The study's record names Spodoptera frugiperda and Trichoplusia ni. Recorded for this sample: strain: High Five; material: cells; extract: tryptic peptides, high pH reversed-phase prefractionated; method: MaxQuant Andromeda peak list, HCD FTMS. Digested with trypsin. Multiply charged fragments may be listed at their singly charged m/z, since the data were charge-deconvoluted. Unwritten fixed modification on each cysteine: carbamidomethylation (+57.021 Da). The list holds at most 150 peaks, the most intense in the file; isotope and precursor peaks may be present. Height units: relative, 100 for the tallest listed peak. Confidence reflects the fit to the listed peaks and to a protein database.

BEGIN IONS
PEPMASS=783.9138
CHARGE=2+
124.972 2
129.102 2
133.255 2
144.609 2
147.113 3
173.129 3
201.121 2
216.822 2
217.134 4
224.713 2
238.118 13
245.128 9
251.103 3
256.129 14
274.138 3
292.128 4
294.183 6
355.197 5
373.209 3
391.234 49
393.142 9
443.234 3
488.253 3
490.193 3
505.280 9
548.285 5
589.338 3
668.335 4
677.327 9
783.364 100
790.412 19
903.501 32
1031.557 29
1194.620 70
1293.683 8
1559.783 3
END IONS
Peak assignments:
1194.620,y9
903.501,y7
1031.557,y8
790.412,y6
256.129,b3-H2O
677.327,y5
1293.683,y10
355.197,b4-H2O
548.285,y4
292.128,int(YQ)
373.209,b4
274.138,b3
173.129,int(TV-CO)
201.121,int(TV)
Interpretation: ATTVYQLLEIMER (almost certain, 99%)
Modified residues: none
Elemental formula: C69H115N17O22S
Error: +0.5 ppm
Intensity explained: 47%
Bond coverage: 7 of 12
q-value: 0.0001
Protein: Protein purity of essence (LOC113494523, A0A7E5VK81)
Precursor neutral mass: 1565.813 Da
Order not shown by the fragments: A1-T3, I10-R13